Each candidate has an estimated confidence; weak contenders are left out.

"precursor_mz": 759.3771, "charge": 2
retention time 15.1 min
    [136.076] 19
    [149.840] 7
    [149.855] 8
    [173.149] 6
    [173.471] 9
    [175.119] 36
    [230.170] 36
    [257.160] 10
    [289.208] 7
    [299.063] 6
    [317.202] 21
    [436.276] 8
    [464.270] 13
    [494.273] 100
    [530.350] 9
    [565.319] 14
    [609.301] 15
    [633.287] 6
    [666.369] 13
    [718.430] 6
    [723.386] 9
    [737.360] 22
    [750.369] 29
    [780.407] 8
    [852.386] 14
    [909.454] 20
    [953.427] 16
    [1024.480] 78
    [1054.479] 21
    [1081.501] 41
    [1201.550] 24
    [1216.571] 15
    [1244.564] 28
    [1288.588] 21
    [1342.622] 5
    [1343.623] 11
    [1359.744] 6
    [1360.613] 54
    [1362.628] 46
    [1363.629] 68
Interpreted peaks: y4 494.27, b8 1024.48, b9 1081.50, intact tag 230.17, y1 175.12, parent-H2O^2 750.37, b10 1244.56, y11 1201.55, y10 1054.48, b1 317.20, b7 909.45, imm Y 136.08, y9 953.43, y5 609.30, a10 1216.57, y8 852.39, b3 565.32, b2 464.27, b4 666.37, b11 1343.62, y2-NH3 257.16, b5 723.39, a2 436.28, b6 780.41, a1 289.21
Proposed peptide: [+229.1629]-SFTTGGEDGYVR (prob. 99%)
Modified residues: a TMT 6/10/11-plex tag on the N-terminus
Monoisotopic mass: 1516.7361 Da
Mass error: +2.4 ppm
Intensity explained: 69%
Bonds covered: 11 of 11
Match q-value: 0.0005
Source protein: Eukaryotic translation initiation factor 3 subunit I (CHLRE_03g194400v5, A8IWL4)
Neutral mass: 1516.740 Da

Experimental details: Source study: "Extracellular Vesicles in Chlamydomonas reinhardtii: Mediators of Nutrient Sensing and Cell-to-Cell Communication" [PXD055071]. Organism: Chlamydomonas reinhardtii. Sample conditions: material: extracellular vesicles from culture medium. Proteolysis: trypsin. Acquisition details: instrument Orbitrap Fusion, fragmentation HCD.